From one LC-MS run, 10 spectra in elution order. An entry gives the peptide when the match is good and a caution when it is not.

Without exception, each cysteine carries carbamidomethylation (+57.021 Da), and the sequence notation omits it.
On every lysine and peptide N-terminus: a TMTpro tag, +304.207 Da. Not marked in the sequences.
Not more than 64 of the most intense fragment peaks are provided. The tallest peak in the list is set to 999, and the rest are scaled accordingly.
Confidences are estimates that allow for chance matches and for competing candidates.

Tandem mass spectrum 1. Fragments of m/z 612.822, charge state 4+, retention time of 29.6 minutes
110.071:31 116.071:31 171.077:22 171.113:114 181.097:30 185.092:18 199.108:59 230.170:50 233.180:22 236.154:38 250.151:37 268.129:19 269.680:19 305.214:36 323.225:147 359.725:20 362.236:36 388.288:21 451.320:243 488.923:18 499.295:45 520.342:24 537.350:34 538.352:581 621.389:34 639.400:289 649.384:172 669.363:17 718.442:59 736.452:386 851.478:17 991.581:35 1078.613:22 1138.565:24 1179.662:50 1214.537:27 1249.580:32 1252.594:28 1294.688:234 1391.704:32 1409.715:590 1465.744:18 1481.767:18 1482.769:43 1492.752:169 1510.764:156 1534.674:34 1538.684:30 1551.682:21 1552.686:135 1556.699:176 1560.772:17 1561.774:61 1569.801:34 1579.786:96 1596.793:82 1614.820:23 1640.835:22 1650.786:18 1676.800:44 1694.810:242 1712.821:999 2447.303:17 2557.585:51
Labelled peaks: none
Best candidate: none found
Observed mass: 2447.259 Da

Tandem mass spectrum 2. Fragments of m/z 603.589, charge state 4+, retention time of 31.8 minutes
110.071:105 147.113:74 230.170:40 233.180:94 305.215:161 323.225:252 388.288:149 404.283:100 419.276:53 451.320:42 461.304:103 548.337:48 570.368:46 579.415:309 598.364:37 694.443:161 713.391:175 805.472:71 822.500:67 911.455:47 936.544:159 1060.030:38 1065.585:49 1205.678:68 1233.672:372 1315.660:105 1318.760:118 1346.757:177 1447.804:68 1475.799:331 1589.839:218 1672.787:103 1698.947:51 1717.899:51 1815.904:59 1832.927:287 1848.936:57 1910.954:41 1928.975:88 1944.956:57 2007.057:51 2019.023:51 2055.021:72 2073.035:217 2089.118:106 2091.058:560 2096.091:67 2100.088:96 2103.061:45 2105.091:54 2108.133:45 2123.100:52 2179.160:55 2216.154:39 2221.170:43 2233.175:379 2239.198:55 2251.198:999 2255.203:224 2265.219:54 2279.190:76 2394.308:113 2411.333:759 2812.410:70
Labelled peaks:
| m/z | ion |
|---|---|
| 2411.333 | parent |
| 713.391 | b4 |
| 305.215 | tag ion |
| 110.071 | imm. H |
| 461.304 | b2 |
| 404.283 | b1 |
| 1698.947 | y9 |
| 911.455 | b6-H2O |
| 570.368 | a3 |
| 451.320 | y1 |
| 598.364 | b3 |
Best candidate: VGHDSELENQDKK
Confidence in the match: 0.70
Also possible: none
Observed mass: 2410.327 Da

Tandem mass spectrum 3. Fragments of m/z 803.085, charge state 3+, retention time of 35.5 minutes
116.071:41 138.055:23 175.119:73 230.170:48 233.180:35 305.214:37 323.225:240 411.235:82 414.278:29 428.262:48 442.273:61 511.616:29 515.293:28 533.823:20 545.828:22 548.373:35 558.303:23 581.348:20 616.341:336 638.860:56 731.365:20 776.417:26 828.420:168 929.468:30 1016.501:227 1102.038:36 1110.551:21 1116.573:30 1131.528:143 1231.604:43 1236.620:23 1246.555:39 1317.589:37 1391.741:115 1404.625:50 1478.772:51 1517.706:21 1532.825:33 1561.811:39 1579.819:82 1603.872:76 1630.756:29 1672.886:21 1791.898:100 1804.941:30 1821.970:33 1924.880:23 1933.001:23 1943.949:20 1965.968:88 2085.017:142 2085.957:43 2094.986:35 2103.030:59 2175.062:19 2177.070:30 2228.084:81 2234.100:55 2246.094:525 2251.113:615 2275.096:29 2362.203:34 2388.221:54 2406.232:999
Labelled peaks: none
Best candidate: none found
Observed mass: 2406.233 Da

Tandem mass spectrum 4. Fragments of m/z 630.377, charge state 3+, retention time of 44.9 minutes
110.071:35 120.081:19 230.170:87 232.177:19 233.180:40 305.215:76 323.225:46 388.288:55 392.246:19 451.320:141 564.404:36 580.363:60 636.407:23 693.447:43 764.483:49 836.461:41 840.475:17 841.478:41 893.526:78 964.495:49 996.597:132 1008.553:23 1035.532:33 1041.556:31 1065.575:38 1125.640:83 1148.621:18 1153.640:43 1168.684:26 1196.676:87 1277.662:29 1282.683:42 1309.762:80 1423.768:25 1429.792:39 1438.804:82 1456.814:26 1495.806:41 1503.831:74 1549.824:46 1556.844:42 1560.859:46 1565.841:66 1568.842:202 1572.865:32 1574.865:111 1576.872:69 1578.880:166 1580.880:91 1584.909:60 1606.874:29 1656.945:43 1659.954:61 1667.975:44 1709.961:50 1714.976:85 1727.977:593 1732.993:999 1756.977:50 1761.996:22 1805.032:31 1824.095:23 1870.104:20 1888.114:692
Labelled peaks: none
Best candidate: no peptide assigned
Observed mass: 1888.109 Da

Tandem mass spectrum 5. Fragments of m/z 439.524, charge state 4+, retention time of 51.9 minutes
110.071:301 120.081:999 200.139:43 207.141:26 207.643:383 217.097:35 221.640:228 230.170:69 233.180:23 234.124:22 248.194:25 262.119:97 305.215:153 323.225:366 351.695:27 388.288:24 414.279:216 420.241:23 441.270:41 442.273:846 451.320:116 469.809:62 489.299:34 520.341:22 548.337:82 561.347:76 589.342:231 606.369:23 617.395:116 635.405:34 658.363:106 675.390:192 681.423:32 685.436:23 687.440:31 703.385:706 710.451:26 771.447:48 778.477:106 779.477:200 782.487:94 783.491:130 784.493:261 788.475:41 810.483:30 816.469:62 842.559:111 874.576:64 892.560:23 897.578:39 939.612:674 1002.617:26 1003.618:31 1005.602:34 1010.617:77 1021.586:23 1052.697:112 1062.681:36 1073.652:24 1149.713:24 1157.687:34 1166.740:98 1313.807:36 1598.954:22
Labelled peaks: none
Best candidate: no confident match
Observed mass: 1754.067 Da

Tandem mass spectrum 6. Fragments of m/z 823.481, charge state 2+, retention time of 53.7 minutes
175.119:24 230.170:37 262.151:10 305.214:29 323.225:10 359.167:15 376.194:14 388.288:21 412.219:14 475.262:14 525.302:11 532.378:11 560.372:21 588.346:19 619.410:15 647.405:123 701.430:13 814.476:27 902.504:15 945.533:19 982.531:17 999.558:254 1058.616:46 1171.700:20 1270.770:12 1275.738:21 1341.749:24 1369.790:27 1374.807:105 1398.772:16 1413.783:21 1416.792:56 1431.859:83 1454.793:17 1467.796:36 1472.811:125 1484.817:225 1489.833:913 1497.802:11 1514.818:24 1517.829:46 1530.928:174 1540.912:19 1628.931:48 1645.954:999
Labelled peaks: none
Best candidate: unknown
Observed mass: 1644.947 Da

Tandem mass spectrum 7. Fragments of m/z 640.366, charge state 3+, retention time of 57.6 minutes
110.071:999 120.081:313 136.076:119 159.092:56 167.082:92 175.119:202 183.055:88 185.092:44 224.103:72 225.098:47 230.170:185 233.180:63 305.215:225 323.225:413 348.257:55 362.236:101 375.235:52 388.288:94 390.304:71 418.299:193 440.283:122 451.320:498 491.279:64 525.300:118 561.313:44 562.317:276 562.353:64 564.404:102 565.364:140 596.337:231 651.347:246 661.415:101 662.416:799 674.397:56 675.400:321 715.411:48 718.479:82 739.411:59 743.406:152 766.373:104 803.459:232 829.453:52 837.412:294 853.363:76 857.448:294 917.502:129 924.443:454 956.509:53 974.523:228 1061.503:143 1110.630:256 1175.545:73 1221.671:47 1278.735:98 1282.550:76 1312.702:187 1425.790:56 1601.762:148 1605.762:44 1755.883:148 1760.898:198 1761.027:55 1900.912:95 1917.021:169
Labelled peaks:
| m/z | ion |
|---|---|
| 662.416 | y3 |
| 451.320 | y1 |
| 675.400 | b4 |
| 562.317 | b3 |
| 803.459 | b5 |
| 974.523 | b7 |
| 305.215 | tag ion |
| 565.364 | y2 |
| 917.502 | b6 |
| 362.236 | b1 |
| 491.279 | b2 |
| 956.509 | b7-H2O |
Best candidate: GEALQNGPSVPNK
Confidence in the match: 0.99
Also possible: none
Modifications: only the fixed ones
Share of listed intensity explained: 29%
Bonds covered: 10 of 12
Observed mass: 1918.076 Da
Order taken from the database: P8-V10

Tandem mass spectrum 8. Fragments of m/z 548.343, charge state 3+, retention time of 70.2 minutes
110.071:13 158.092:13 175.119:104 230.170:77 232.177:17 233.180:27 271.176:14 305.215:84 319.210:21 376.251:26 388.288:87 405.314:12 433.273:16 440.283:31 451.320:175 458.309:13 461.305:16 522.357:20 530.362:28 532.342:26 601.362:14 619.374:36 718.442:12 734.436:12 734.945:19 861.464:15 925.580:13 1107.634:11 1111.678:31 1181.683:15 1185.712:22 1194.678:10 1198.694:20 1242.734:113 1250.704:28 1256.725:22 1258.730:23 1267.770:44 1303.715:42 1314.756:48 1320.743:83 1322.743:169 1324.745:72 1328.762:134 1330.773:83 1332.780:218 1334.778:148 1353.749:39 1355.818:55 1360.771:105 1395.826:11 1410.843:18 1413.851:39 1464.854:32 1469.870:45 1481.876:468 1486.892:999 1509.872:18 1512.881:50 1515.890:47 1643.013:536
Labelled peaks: none
Best candidate: unidentified
Observed mass: 1642.007 Da

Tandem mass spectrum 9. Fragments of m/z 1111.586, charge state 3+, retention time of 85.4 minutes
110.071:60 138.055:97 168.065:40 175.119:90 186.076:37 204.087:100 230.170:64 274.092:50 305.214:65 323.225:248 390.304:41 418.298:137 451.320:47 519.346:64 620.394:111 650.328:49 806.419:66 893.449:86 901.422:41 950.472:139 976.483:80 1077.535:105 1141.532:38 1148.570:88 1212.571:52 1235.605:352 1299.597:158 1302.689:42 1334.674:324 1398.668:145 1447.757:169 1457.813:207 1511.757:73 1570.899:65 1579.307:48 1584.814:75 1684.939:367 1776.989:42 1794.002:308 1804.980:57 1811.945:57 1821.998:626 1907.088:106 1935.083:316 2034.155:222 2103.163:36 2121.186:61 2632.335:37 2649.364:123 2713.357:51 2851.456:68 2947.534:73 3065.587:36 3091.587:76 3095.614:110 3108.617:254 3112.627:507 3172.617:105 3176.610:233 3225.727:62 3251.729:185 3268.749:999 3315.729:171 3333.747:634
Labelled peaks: none
Best candidate: unassigned
Observed mass: 3331.736 Da

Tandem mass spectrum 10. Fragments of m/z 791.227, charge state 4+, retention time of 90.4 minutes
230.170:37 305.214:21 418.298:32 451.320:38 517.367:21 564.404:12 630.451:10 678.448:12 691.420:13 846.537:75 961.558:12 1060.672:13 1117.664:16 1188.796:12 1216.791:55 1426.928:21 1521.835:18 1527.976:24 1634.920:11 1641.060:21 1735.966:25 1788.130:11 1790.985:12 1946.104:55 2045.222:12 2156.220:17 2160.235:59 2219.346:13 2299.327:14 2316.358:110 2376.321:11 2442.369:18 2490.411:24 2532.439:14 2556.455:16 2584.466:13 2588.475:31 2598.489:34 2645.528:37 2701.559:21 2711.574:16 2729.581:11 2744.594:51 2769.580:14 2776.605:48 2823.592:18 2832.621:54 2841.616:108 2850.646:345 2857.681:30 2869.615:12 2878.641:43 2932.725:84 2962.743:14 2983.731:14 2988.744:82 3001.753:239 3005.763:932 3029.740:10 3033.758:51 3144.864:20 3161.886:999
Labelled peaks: none
Best candidate: none found
Observed mass: 3160.879 Da

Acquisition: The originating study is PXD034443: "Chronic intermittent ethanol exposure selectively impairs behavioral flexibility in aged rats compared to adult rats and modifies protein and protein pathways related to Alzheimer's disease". organism=Rattus norvegicus. Sample conditions: material: hippocampus; time: young adult (8 weeks old at start); tmt mix: ethanol gavage and water gavage rats; fraction: 1. Proteolysis was carried out with trypsin. Note that the instrument was Q Exactive HF.